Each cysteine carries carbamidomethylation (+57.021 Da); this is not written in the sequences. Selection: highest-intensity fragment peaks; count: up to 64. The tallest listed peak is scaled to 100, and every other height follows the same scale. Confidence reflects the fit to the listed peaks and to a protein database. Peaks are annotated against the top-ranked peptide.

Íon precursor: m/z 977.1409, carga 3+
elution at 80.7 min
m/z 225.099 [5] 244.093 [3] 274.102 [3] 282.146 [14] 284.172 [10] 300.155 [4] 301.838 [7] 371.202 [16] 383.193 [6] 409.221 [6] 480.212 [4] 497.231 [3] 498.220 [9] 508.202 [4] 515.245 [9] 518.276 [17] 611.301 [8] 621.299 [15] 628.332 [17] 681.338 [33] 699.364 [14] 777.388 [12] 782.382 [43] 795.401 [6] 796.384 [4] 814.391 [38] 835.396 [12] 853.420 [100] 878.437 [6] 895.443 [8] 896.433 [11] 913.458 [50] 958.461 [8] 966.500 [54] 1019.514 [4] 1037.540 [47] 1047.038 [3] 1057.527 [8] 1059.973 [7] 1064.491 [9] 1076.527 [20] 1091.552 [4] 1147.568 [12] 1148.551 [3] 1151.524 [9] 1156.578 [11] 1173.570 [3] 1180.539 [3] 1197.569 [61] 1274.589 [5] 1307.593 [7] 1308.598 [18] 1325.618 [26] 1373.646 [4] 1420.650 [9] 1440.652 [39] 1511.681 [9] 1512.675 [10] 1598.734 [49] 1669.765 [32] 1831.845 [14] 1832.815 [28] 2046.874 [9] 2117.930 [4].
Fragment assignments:
- internal-SH, 225.099
- internal-DQ, 244.093
- internal-SAD, 274.102
- internal-PTT-H2O, 282.146
- y2, 284.172
- internal-PTT, 300.155
- y3, 371.202
- internal-PTTTN, 515.245
- y4, 518.276
- internal-PTTTNL, 628.332
- y5, 681.338
- b7, 699.364
- y6, 782.382
- y15++, 835.396
- y7, 853.420
- y8, 966.500
- y9-H2O, 1019.514
- y9, 1037.540
- y10-NH3, 1180.539
- y10, 1197.569
- y11-NH3, 1308.598
- y11, 1325.618
- y12, 1440.652
- y13, 1511.681
- y13 isotope, 1512.675
- y14, 1598.734
- y15, 1669.765
- y16, 1832.815
- y19, 2117.930
Suggested sequence: ALPTTTNLADVYASADQCAIATYFSHK
Confidence: 99%
Molecular formula: C129H197N33O43S; Theoretical neutral mass: 2928.3964 Da; Share of listed intensity explained: 67%; Cleavages seen: 17 of 26; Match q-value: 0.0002; Termini: one end was not made by the enzyme; Stretches of unproven order: A1-N7, A9-V11, H26-K27

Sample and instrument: Derived from Sordaria macrospora. The sample: strain: R19027 (wild type); genotype: wild type; genome: PRJNA391581; material: mycelium; time: 7 days; medium: BMM liquid medium; method: trypsin digestion, pH 8. Protein cleavage by trypsin.